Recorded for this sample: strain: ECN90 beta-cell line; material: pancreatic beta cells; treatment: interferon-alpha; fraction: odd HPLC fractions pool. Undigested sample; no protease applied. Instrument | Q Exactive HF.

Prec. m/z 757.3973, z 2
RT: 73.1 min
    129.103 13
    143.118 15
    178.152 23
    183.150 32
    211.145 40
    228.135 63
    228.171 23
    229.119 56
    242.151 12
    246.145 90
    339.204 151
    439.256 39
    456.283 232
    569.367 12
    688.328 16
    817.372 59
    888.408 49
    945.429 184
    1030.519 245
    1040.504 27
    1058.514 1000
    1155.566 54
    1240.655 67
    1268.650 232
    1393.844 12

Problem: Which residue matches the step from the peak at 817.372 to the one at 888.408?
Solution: The two peaks differ by 71.036; this matches alanine (A), residue mass 71.037.

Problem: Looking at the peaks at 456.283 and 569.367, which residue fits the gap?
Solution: Here the gap is 113.084, a match for leucine or isoleucine (L/I) with its residue mass of 113.084.

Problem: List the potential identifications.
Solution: {"SREDSLEAGLPLQV": "high, 99%"}

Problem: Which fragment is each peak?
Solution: y2 +QV = 246.15, y4 +PL = 456.28, y5 +L = 569.37, b6 = 688.33, b7 +E = 817.37, b8 +A = 888.41, b9 +G = 945.43, b10 +L = 1058.51, b11 +P = 1155.57, b12 +L = 1268.65, y2-H2O = 228.14, y2-NH3 = 229.12, y4-NH3 = 439.26, b10-H2O = 1040.50, a10 = 1030.52, a12 = 1240.66, int. LP-CO = 183.15, int. LP = 211.15, int. LQ = 242.15, int. PLQ = 339.20

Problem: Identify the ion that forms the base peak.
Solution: The peak at m/z 1058.514 comes from b10, that is, the first 10 residues (SREDSLEAGL), charge 1+.

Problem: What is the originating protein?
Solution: Chromogranin-A (CHGA, P10645), residues 398 to 411.

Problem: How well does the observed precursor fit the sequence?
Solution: The calculated m/z comes out at 757.3965, for an error of +1.1 ppm.